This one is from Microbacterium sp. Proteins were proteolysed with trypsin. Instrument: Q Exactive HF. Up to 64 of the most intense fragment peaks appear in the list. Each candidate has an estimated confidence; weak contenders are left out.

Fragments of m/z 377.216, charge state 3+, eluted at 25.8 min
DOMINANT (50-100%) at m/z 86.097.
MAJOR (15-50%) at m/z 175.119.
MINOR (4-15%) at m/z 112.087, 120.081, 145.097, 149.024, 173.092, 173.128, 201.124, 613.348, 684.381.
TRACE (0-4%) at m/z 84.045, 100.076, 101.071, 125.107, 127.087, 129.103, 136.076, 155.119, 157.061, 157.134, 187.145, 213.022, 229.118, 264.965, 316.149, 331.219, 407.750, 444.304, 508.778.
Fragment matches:
175.119 → y1
331.219 → y2
444.304 → y3
407.750 → y7^2
508.778 → y9^2
201.124 → b2
316.149 → b3
613.348 → y5-NH3
684.381 → y6-NH3
173.128 → a2
229.118 → internal-DL
84.045 → imm. E-H2O
86.097 → imm. L/I
112.087 → imm. R-NH3
Peptide call: LSDLAGELRR [low]; LSDLAGEIRR [low]
Leucine and isoleucine cannot be told apart here.